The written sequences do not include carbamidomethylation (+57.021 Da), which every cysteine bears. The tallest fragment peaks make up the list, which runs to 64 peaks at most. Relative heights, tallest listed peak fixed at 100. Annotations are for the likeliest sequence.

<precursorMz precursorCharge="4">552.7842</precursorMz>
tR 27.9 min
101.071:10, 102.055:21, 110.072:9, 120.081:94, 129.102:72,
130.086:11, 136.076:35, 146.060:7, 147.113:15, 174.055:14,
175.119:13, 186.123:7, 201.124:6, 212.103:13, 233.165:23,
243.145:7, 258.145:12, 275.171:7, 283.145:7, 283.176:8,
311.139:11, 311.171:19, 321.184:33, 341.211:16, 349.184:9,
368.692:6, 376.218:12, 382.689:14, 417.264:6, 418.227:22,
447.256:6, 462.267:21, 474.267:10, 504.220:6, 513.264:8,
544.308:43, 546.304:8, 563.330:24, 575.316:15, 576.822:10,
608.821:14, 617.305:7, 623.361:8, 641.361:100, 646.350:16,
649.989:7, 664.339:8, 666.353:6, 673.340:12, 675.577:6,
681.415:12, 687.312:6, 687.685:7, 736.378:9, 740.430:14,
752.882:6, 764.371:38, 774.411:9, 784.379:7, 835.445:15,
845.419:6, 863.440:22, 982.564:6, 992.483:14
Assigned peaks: 147.113 (y1) | 275.171 (y2) | 376.218 (y3) | 447.256 (y4) | 544.308 (y5) | 641.361 (y6) | 321.184 (y6^2) | 740.430 (y7) | 982.564 (y10) | 608.821 (y12^2) | 673.340 (y13^2) | 649.989 (y17^3) | 687.685 (y18^3) | 417.264 (b3) | 546.304 (b4) | 764.371 (b5) | 382.689 (b5^2) | 863.440 (b6) | 992.483 (b7) | 784.379 (b13^2) | 129.102 (y1-18) | 130.086 (y1-17) | 258.145 (y2-17) | 576.822 (y12-64^2) | 664.339 (y13-18^2) | 233.165 (a2) | 736.378 (a5) | 835.445 (a6) | 186.123 (internal GK) | 243.145 (internal GGK) | 504.220 (internal REW(diox)) | 617.305 (internal LREW(diox)) | 101.071 (imm Q) | 102.055 (imm E) | 120.081 (imm F)
Best candidate: FLREW(diox)VESM(ox)GGKVPPATQK (confidence 0.90)
Mods: dioxidation on W5 and oxidation on M9
Chemical formula: C98H154N26O30S
Error: +1.4 ppm
Explained intensity: 67%
Cleavages seen: 15 of 18
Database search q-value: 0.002
Measured neutral mass: 2207.108 Da
Stretches of unproven order: S8-M9, G10-K12

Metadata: The sample material stems from Homo sapiens. Protease: trypsin. Spectra were recorded on Q Exactive using HCD fragmentation.